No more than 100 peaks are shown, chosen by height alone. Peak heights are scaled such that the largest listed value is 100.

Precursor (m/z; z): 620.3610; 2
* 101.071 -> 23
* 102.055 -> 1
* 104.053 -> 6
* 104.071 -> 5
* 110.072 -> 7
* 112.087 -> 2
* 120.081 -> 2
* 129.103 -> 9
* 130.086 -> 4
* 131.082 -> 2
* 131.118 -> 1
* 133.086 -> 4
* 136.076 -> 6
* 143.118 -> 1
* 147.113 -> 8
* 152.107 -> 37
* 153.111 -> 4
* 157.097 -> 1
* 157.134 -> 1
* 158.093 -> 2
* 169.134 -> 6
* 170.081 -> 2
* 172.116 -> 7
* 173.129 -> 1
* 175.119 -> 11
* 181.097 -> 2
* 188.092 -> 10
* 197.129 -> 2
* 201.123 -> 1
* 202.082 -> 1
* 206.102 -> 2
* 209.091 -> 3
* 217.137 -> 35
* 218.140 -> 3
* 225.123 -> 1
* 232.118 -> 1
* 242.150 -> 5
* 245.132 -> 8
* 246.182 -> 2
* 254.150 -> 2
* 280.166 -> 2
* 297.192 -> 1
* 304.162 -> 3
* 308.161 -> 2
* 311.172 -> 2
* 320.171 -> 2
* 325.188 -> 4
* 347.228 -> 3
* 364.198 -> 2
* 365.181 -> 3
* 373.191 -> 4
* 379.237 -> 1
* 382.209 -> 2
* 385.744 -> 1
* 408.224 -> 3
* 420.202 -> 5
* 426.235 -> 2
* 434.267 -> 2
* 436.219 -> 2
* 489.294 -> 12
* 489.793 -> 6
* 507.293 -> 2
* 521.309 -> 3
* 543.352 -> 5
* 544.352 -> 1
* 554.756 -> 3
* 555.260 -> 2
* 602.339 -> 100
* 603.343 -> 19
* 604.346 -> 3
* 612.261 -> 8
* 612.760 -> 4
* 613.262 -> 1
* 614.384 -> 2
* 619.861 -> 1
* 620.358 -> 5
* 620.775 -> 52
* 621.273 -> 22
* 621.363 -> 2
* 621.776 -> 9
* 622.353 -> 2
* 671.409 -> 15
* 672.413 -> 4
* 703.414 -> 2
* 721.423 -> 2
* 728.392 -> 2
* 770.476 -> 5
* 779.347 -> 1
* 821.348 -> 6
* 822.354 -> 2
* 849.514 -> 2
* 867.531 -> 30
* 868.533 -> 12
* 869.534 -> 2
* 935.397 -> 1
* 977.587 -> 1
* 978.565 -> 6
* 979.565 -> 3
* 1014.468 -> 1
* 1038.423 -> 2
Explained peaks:
m/z 147.113: y1 +K
m/z 246.182: y2 +V
m/z 347.228: y3 +T
m/z 543.352: y4 +K[Crotonyl]
m/z 614.384: y5 +A
m/z 671.409: y6 +G
m/z 770.476: y7 +V
m/z 385.744: y7^2
m/z 867.531: y8 +P
m/z 434.267: y8^2
m/z 245.132: b2 +MI
m/z 373.191: b3 +Q
m/z 129.103: y1-H2O
m/z 130.086: y1-NH3
m/z 849.514: y8-H2O
m/z 977.587: y9-H2O
m/z 978.565: y9-NH3
m/z 489.294: y9-H2O^2
m/z 217.137: a2
m/z 620.358: precursor^2
m/z 254.150: internal PVG
m/z 325.188: internal QPV
m/z 382.209: internal QPVG
m/z 426.235: internal GAK[Crotonyl]T
m/z 521.309: internal PVGAK[Crotonyl]
m/z 622.353: internal PVGAK[Crotonyl]T
m/z 101.071: immonium Q
m/z 104.053: immonium M
m/z 218.140: a2 isotope
m/z 489.793: y9-H2O^2 isotope
m/z 544.352: y4 isotope
m/z 672.413: y6 isotope
m/z 868.533: y8 isotope
m/z 869.534: y8 2nd isotope
m/z 979.565: y9-NH3 isotope
Best hit: MIQPVGAK[Crotonyl]TVK
Probability: 0.90
PTMs: crotonylation on K8; Theoretical neutral mass: 1238.7057 Da; Precursor mass error: +1.4 ppm; Share of listed intensity explained: 37%; Bonds covered: 9 of 10; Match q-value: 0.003; Protein's organism: Escherichia coli; Precursor neutral mass: 1238.707 Da; Stretches of unproven order: M1-I2

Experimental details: Taxonomy: Escherichia coli. Experimental condition: material: whole-cell protein; genotype: wild type; extract: crotonyl-lysine peptide enrichment. Digestion enzyme: trypsin. How were the spectra acquired? On Q Exactive, using HCD.